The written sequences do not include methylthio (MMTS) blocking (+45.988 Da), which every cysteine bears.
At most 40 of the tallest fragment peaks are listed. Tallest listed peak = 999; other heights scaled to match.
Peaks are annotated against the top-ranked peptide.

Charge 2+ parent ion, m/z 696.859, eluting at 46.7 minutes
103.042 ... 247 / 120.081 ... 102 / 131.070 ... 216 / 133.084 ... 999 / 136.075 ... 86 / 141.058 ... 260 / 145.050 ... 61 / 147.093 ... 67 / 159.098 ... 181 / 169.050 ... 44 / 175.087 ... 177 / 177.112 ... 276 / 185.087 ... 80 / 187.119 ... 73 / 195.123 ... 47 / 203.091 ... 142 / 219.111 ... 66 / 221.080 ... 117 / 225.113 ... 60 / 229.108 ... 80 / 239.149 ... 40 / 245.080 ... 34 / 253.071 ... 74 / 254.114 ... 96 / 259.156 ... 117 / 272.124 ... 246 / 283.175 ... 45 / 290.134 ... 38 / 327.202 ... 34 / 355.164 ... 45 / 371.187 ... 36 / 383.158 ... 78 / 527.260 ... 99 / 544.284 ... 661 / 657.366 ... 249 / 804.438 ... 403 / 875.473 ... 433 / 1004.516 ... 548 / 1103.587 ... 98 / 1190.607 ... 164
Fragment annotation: 120.08 Imm-F; 219.11 int. AF; 272.12 b3-H2O; 290.13 b3; 371.19 b4-H2O; 527.26 y5-NH3; 544.28 y5; 657.37 y6; 804.44 y7; 875.47 y8; 1004.52 y9; 1103.59 y10; 1190.61 y11
Top candidate: TTSVEAFIPNTGR (confident, 99%)
Formula: C60H97N17O21 | Theoretical neutral mass: 1391.7045 Da | Observed mass: 1391.703 Da | Residues whose order the peaks leave open: P9-R13

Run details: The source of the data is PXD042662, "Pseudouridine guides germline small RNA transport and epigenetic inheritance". Biological source: Arabidopsis thaliana. The study asks whether pseudouridine marks inherited germline small RNAs in Arabidopsis and mouse. This proteomics part immunoprecipitates GFP-tagged NHP2, a cofactor of the pseudouridine synthase DKC1, from Arabidopsis plants and compares it with control immunoprecipitations from wild-type Col-0 plants to find interacting proteins such as Argonautes. Anti-GFP magnetic bead co-IP from GFP-NHP2 or Col-0 tissue; in-solution trypsin digestion (TCEP, MMTS); Evosep One 88 min gradient on C18 column; Orbitrap Exploris 480, positive mode DDA, HCD. The sample: extract: anti-GFP immunoprecipitation. Protein cleavage by trypsin. MS used: Orbitrap Exploris 480.